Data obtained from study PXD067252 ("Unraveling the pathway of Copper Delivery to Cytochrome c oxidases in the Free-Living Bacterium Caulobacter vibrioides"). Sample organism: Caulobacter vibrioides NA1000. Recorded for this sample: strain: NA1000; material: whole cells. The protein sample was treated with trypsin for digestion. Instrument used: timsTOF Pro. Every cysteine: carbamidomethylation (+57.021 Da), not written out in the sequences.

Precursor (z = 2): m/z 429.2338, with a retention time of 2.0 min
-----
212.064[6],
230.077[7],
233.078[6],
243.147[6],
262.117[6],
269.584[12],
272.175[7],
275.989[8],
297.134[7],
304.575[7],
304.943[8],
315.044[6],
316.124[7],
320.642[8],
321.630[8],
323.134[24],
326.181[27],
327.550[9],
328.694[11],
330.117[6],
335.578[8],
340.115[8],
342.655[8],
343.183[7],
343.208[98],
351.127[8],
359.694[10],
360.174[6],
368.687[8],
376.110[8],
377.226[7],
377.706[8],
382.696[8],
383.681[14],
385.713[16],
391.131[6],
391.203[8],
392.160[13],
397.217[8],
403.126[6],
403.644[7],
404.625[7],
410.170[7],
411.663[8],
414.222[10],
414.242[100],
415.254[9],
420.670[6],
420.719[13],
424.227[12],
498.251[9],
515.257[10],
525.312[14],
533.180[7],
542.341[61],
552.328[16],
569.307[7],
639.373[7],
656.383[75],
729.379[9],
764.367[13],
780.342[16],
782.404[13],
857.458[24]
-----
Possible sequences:
- SNNKAPAR, 99%
Modifications: none | Theoretical neutral mass: 856.4515 Da | Mass error: +1.8 ppm | Intensity explained: 51% | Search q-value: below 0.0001 | From protein: Bactofilin A BacA (bacA, A0A0H3C8L7) | Location: 8-15 | Species: Caulobacter vibrioides | Precursor neutral mass: 856.453 Da
Fragment ions:
-----
212.064[6] (none),
230.077[7] (none),
233.078[6] (none),
243.147[6] (none),
262.117[6] (none),
269.584[12] (none),
272.175[7] (none),
275.989[8] (none),
297.134[7] (none),
304.575[7] (none),
304.943[8] (none),
315.044[6] (none),
316.124[7] (b3),
320.642[8] (none),
321.630[8] (none),
323.134[24] (none),
326.181[27] (y3-NH3),
327.550[9] (none),
328.694[11] (y6 2+),
330.117[6] (none),
335.578[8] (none),
340.115[8] (none),
342.655[8] (none),
343.183[7] (none),
343.208[98] (y3),
351.127[8] (none),
359.694[10] (none),
360.174[6] (none),
368.687[8] (none),
376.110[8] (none),
377.226[7] (none),
377.706[8] (none),
382.696[8] (none),
383.681[14] (none),
385.713[16] (y7 2+),
391.131[6] (none),
391.203[8] (none),
392.160[13] (none),
397.217[8] (y4-NH3),
403.126[6] (none),
403.644[7] (none),
404.625[7] (none),
410.170[7] (none),
411.663[8] (none),
414.222[10] (none),
414.242[100] (y4),
415.254[9] (none),
420.670[6] (none),
420.719[13] (p-NH3 2+),
424.227[12] (none),
498.251[9] (none),
515.257[10] (b5),
525.312[14] (y5-NH3),
533.180[7] (none),
542.341[61] (y5),
552.328[16] (none),
569.307[7] (none),
639.373[7] (none),
656.383[75] (y6),
729.379[9] (none),
764.367[13] (none),
780.342[16] (none),
782.404[13] (none),
857.458[24] (p)
-----